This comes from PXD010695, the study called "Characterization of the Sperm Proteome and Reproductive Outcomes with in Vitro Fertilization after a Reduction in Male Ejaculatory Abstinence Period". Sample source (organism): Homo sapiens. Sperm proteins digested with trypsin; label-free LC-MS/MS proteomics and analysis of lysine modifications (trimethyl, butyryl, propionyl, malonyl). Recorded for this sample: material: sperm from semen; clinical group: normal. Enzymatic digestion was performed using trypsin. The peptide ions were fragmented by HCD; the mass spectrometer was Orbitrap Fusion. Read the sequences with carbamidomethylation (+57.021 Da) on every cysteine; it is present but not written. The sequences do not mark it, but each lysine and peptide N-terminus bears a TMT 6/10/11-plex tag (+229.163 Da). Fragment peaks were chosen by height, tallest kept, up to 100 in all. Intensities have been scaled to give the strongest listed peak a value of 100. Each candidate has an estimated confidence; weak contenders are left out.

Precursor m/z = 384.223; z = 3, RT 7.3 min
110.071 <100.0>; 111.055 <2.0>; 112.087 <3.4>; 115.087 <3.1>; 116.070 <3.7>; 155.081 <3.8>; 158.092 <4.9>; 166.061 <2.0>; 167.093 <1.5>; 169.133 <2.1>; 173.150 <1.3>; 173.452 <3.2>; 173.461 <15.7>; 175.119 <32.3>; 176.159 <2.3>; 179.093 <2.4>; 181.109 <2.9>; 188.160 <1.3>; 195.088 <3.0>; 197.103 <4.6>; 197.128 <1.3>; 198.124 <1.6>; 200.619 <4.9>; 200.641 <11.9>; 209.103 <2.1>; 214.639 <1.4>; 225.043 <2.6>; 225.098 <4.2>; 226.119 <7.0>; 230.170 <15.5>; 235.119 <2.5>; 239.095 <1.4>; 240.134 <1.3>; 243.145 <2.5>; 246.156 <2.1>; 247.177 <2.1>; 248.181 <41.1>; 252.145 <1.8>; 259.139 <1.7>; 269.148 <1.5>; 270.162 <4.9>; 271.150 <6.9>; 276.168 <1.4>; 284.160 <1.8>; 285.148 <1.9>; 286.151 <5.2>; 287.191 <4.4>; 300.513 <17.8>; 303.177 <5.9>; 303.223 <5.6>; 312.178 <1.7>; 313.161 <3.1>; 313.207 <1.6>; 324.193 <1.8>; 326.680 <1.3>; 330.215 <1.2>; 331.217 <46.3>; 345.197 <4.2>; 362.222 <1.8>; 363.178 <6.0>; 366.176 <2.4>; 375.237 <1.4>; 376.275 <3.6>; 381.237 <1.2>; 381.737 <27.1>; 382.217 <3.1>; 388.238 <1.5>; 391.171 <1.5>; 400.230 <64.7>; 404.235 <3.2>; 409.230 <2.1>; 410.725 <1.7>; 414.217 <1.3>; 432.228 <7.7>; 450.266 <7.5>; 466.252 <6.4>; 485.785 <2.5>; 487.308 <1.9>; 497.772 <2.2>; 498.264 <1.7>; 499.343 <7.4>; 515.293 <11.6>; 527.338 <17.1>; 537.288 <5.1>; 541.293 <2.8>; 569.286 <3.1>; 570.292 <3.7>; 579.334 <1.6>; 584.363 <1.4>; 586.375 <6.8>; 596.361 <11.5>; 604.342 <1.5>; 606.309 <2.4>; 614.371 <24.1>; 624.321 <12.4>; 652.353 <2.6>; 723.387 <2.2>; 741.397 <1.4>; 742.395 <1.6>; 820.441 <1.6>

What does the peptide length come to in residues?
Number of residues: 8.

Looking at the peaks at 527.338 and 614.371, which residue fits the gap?
A gap of 87.033 fits serine (S), residue mass 87.032.

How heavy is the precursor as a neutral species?
1149.647 Da, the result of (m/z minus 1.00728) times 3.

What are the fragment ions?
| m/z | ion |
|---|---|
| 175.119 | y1 |
| 303.177 | y2 |
| 400.230 | y3 |
| 200.619 | y3^2+ |
| 537.288 | y4 |
| 269.148 | y4^2+ |
| 624.321 | y5 |
| 723.387 | y6 |
| 820.441 | y7 |
| 410.725 | y7^2+ |
| 331.217 | b1 |
| 527.338 | b3 |
| 614.371 | b4 |
| 158.092 | y1-17 |
| 286.151 | y2-17 |
| 382.217 | y3-18 |
| 606.309 | y5-18 |
| 596.361 | b4-18 |
| 303.223 | a1 |
| 499.343 | a3 |
| 586.375 | a4 |
| 169.133 | int(PV-28) |
| 197.103 | int(SH-28) |
| 197.128 | int(PV) |
| 198.124 | int(PQ-28) |
| 225.098 | int(SH) |
| 226.119 | int(PQ) |
| 235.119 | int(HP) |
| 284.160 | int(PVS) |
| 363.178 | int(HPQ) |
| 110.071 | immonium H |
| 112.087 | immonium R-17 |
| 230.170 | tag ion |

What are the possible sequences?
* TPVSHPQR (0.99)
Looks chimeric with: DSHLGPHR, charge 3, m/z 383.21; its peaks: y2 312.178, y3 409.230, b2 432.228, y4 466.252, b3 569.286, y5 579.334